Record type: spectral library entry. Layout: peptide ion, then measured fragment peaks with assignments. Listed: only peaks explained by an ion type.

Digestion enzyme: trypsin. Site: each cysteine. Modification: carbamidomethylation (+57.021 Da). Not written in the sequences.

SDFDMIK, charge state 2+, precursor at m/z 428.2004
60.045	15	a1
84.081	24	imm(K-NH3)
86.097	100	imm(L/I)
104.053	4	imm(M)
120.081	32	imm(F)
129.103	13	y1-H2O
130.086	12	y1-NH3
147.113	25	y1
175.072	13	a2
203.066	11	b2
260.196	10	y2
263.103	4	internal-DF
391.238	5	y3
394.144	3	internal-FDM
465.165	4	b4
506.266	4	y4
Match probability: 0.99

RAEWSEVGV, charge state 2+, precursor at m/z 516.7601
72.082	100	imm(V)
84.045	8	imm(E-H2O)
102.056	10	imm(E)
118.087	31	y1
157.097	19	y2-H2O
159.091	1	imm(W)
175.108	78	y2
199.071	6	internal-SE-H2O
217.083	3	internal-SE
228.146	1	b2
274.176	10	y3
357.188	8	b3
371.168	3	b6-H2O++
507.753	1	parent-H2O++
543.271	8	b4
602.301	1	a5
612.292	8	b5-H2O
630.299	8	b5
731.349	9	a6
741.329	1	b6-H2O
759.343	59	b6
830.413	5	a7
858.413	9	b7
915.427	3	b8
Match probability: 0.99

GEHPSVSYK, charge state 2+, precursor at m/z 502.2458
70.065	3	imm(P)
84.081	20	imm(K-NH3)
102.055	1	imm(E)
110.071	100	imm(H)
129.102	26	y1-H2O
130.086	21	y1-NH3
136.076	19	imm(Y)
147.113	36	y1
159.076	7	a2
235.118	2	internal-HP
306.119	30	b3-H2O
310.175	4	y2
324.130	34	b3
340.686	3	y6++
371.192	5	internal-PSVS
397.209	10	y3
400.208	6	y7-H2O++
496.274	2	y4
534.258	2	internal-PSVSY
583.309	5	y5
676.300	2	b7-H2O
680.361	86	y6
799.402	2	y7-H2O
817.420	36	y7
1003.483	29	parent
Match probability: 0.99